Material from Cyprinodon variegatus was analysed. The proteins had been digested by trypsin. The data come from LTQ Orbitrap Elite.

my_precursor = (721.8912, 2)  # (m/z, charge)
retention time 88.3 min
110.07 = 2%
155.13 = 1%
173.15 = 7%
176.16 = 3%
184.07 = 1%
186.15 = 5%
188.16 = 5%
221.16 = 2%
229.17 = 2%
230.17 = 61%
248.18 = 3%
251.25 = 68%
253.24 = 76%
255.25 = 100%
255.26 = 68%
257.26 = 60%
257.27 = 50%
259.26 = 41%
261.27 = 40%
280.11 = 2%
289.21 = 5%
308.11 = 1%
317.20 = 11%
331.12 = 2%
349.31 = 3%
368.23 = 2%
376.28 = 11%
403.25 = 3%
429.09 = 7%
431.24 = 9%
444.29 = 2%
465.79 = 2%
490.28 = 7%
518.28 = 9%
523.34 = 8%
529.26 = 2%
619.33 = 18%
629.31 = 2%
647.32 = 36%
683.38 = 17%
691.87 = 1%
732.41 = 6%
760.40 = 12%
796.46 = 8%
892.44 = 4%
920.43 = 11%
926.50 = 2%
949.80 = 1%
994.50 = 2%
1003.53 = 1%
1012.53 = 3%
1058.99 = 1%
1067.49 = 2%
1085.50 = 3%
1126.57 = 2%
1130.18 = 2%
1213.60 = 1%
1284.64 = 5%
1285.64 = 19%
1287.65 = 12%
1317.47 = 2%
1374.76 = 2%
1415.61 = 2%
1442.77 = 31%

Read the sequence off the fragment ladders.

For the precursor at m/z 721.8912 in charge state 2+, the neutral mass is 1441.768 Da.

Starting from water plus a proton (19.018), the y series reads from the C-terminus:
y1 376.28: +357.26 = K(+229.16)
y2 523.34: +147.06 = F
y3 683.38: +160.04 = C(+57.02)
y4 796.46: +113.08 = L/I
y6 1012.53: +216.07 = a gap that may be D + T, or E + S (this step gives no order)
y7 1126.57: +114.04 = N
Whole peptide (MH+) minus the last y ion: 316.21 = S with the terminal +229.16

Start at 1.007 (a proton) and follow the b series from the N-terminus:
b1 317.20: +316.19 = S with the terminal +229.16
b2 431.24: +114.04 = N
b3 518.28: +87.04 = S
b4 647.32: +129.04 = E
b5 760.40: +113.08 = L/I
b6 920.43: +160.03 = C(+57.02)
b7 1067.49: +147.06 = F
Last b ion to whole peptide (MH+, less water): 357.27 = K(+229.16)

The peptide in the match is [TMT6plex]-SNSEIC[Carbamidomethyl]FK[TMT6plex], at 1441.764 Da by calculation. Note that the steps do not separate L from I.

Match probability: 0.99
Marked peaks:
- 230.17: whole tag
- 289.21: a1
- 317.20: b1
- 376.28: y1
- 403.25: a2
- 431.24: b2
- 490.28: a3
- 518.28: b3
- 523.34: y2
- 619.33: a4
- 629.31: b4-H2O
- 647.32: b4
- 683.38: y3
- 732.41: a5
- 760.40: b5
- 796.46: y4
- 892.44: a6
- 920.43: b6
- 1012.53: y6
- 1067.49: b7
- 1126.57: y7
- 1442.77: precursor